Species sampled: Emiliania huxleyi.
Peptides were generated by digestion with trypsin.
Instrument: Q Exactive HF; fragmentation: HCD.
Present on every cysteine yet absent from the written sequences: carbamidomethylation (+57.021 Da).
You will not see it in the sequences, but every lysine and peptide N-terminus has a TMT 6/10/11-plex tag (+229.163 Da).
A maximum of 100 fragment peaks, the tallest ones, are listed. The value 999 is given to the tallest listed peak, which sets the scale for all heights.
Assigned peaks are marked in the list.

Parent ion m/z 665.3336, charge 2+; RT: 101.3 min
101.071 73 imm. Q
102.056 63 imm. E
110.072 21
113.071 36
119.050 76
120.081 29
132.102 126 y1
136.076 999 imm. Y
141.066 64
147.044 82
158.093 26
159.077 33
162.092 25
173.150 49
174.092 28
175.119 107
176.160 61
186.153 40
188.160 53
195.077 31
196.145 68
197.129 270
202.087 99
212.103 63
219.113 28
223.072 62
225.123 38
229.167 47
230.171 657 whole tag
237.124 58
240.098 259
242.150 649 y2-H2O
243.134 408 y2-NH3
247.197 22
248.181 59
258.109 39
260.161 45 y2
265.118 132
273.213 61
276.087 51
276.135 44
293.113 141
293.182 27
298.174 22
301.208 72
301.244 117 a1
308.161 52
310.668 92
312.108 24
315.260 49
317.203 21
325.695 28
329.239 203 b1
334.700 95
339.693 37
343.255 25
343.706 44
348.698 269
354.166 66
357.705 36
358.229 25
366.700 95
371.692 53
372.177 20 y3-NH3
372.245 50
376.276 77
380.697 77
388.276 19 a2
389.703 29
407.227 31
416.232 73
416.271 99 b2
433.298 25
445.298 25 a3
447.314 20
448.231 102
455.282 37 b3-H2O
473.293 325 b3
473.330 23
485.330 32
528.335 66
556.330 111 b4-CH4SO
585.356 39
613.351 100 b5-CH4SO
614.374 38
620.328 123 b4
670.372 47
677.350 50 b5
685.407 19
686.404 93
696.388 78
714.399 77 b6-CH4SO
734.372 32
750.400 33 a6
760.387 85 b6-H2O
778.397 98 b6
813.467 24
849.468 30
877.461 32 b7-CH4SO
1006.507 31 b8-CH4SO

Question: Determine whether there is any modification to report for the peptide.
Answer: Yes; oxidation on M4.

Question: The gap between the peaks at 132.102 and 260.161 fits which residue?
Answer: The residue mass of glutamine (Q) is 128.059, which matches the gap of 128.059.

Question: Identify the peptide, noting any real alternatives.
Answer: VSGM[+15.9949]GTYEQL, very high

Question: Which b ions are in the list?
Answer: b1, b2, b3, b4, b5 and b6.